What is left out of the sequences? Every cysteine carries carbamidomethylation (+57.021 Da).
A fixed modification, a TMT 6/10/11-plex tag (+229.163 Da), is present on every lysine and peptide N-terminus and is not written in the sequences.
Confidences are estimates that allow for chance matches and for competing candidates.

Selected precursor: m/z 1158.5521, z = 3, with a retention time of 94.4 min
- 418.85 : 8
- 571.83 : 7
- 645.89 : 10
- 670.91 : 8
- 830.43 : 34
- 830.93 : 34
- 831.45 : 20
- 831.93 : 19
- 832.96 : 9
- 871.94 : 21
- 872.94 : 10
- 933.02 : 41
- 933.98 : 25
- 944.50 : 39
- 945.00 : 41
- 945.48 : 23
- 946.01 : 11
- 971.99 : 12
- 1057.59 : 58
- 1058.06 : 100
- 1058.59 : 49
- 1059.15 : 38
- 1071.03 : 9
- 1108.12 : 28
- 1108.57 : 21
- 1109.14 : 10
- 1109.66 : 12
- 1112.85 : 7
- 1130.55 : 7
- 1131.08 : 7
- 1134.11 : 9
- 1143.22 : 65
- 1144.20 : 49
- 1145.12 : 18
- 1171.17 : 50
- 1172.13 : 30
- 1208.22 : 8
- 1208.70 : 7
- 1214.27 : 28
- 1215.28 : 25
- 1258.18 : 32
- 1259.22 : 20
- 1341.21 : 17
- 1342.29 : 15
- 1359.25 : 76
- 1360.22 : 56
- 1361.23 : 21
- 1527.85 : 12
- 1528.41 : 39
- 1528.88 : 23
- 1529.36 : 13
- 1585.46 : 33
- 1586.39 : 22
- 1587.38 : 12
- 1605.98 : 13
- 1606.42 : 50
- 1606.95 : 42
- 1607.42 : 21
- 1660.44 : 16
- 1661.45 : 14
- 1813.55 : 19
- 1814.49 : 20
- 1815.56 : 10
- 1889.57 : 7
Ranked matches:
  NDYSYWLSTPEPMPMSMAPITGENIRPF (0.99)
Mods: only the fixed ones
Formula: C154[13C]4H234N35[15N]O46S3
Calculated monoisotopic mass: 3472.6345 Da
Mass error: +0.0 ppm
Intensity explained: 60%
Backbone bonds with an ion: 13 of 27
Protein match: Collagen alpha-1(IV) chain (COL4A1, P02462)
Residues the ladder does not order: N1-Y5, P10-E11, P12-M13, P14-M17, P19-I20, T21-E23, N24-I25, P27-F28
Peak assignments: 1359.25 -> b9, 1143.22 -> y10, 1057.59 -> y19++, 1360.22 -> b9 isotope, 1606.42 -> b26++, 1171.17 -> b7, 1144.20 -> y10 isotope, 945.00 -> y17++, 933.02 -> y8, 1528.41 -> b25++, 830.93 -> y15++, 1585.46 -> b11, 1258.18 -> b8, 1172.13 -> b7 isotope, 1108.12 -> y20++, 1214.27 -> y11, 1215.28 -> y11 isotope, 933.98 -> y8 isotope, 1586.39 -> b11 isotope, 871.94 -> b5, 1259.22 -> b8 isotope, 1814.49 -> b13 isotope, 1813.55 -> b13, 1341.21 -> b9-H2O or b22-H2O++, 1660.44 -> y15, 1661.45 -> y15 isotope, 872.94 -> b5 isotope, 645.89 -> y5, 1208.22 -> y22++, 418.85 -> y3, 571.83 -> y10++, 1130.55 -> b17++

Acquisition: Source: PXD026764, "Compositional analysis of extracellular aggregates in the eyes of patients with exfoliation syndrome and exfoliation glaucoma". The origin of the sample is Homo sapiens. Capsules decellularized, lysed in SDS, S-trap trypsin digestion, TMT 11-plex labeling, pH 9 reversed-phase step elution by ACN percentage, then low-pH C18 nanoLC on Orbitrap Fusion with MS3 reporter detection. Sample details: material: lens capsule; fraction: 29% acetonitrile elution step. Proteolysis was carried out with trypsin. Run on Orbitrap Fusion, fragmented with CID. Expect fragment mass errors of up to 0.5 m/z.